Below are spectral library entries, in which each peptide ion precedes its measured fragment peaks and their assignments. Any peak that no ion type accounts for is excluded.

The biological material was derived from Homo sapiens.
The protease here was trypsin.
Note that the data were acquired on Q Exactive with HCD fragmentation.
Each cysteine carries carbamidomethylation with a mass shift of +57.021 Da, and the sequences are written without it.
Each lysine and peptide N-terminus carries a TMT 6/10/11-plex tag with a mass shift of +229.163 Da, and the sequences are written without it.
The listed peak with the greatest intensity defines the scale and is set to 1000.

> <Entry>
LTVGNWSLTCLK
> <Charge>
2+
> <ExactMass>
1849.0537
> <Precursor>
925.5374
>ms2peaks
[159.091, 53] immonium W
[201.123, 41] internal TV
[230.170, 1000] whole tag
[315.259, 245] a1
[343.254, 385] b1
[376.276, 447] y1
[416.307, 49] a2
[426.291, 37] b2-H2O
[444.302, 369] b2
[471.350, 19] y2-H2O
[489.360, 158] y2
[515.376, 115] a3
[525.361, 46] b3-H2O
[543.370, 179] b3
[600.392, 151] b4
[649.391, 195] y3
[686.442, 73] a5
[714.435, 215] b5
[750.438, 234] y4
[863.521, 103] y5
[872.519, 100] a6
[900.514, 119] b6
[916.530, 28] parent-H2O^2+
[917.025, 81] parent-NH3^2+
[950.555, 217] y6
[969.537, 41] b7-H2O
[987.547, 148] b7
[1100.627, 81] b8
[1136.636, 99] y7
[1201.676, 35] b9
[1250.678, 58] y8
[1307.696, 127] y9
[1406.776, 67] y10
[1474.805, 33] b11
[1507.816, 102] y11
//
Conf.: 99%

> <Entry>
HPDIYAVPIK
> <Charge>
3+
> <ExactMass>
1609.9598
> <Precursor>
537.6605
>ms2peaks
[136.076, 435] immonium Y
[213.087, 96] internal PD
[230.170, 649] whole tag
[290.158, 1000] b3^2+
[293.710, 140] y3^2+
[326.171, 39] internal PDI
[339.233, 98] a1
[346.700, 494] b4^2+
[367.229, 549] b1
[376.275, 863] y1
[428.232, 125] b5^2+
[489.360, 320] y2
[579.308, 623] b3
[586.412, 914] y3
[664.397, 39] a4
[685.480, 49] y4
[692.393, 400] b4
[827.460, 48] a5
[855.456, 186] b5
[926.494, 140] b6
//
Conf.: 99%